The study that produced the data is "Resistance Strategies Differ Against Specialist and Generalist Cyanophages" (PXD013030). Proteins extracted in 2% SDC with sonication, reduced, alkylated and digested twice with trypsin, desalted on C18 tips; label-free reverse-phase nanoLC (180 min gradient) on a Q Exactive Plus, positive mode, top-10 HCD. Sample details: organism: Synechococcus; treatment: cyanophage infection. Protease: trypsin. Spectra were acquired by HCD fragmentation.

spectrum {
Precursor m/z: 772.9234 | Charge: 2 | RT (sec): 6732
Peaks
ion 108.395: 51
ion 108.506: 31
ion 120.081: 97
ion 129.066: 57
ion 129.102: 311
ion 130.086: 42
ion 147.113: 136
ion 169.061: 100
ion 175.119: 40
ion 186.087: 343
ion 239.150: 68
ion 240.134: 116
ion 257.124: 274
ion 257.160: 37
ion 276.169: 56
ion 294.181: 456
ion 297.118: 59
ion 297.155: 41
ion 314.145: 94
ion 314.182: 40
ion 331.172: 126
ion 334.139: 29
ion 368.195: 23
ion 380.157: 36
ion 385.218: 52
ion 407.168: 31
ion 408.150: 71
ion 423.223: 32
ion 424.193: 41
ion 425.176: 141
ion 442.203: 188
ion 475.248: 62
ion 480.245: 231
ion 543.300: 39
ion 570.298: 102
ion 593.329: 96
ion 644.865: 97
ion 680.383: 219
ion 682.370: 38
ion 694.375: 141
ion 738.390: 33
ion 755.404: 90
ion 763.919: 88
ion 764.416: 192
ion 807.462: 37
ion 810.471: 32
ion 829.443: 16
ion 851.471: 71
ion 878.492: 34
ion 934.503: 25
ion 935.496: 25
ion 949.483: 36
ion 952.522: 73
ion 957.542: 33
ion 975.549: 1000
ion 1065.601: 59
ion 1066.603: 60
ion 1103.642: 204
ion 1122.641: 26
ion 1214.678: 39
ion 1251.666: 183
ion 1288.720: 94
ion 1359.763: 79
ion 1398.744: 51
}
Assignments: 147.11: y1 +K | 294.18: y2 +F | 423.22: y3 +E | 480.25: y4 +G | 593.33: y5 +I | 694.38: y6 +T | 807.46: y7 +L | 878.49: y8 +A | 975.55: y9 +P | 1103.64: y10 +K | 1288.72: y12 +GQ | 644.87: y12^2+ | 1359.76: y13 +A | 680.38: y13^2+ | 186.09: b2 +GQ | 257.12: b3 +A | 314.15: b4 +G | 442.20: b5 +Q | 570.30: b6 +K | 738.39: b8 +PA | 851.47: b9 +L | 952.52: b10 +T | 1065.60: b11 +I | 1251.67: b13 +GE | 1398.74: b14 +F | 129.10: y1-18 | 130.09: y1-17 | 276.17: y2-18 | 957.54: y9-18 | 1214.68: y11-17 | 169.06: b2-17 | 297.12: b4-17 | 424.19: b5-18 | 425.18: b5-17 | 934.50: b10-18 | 935.50: b10-17 | 763.92: parent-18^2+ | 764.42: parent-17^2+ | 129.07: int AG | 257.16: int QK | 314.18: int GQK | 334.14: int GEF | 385.22: int AGQK | 120.08: imm(F) | 1066.60: b11 M+1
Best candidate: GQAGQKPALTIGEFK - 99%
PTMs: none
Elemental formula: C69H113N19O21
Monoisotopic mass: 1543.8358 Da
Share of listed intensity explained: 86%
Backbone bonds with an ion: 13 of 14
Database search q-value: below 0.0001
Precursor neutral mass: 1543.832 Da
Residues whose order the peaks leave open: G1-Q2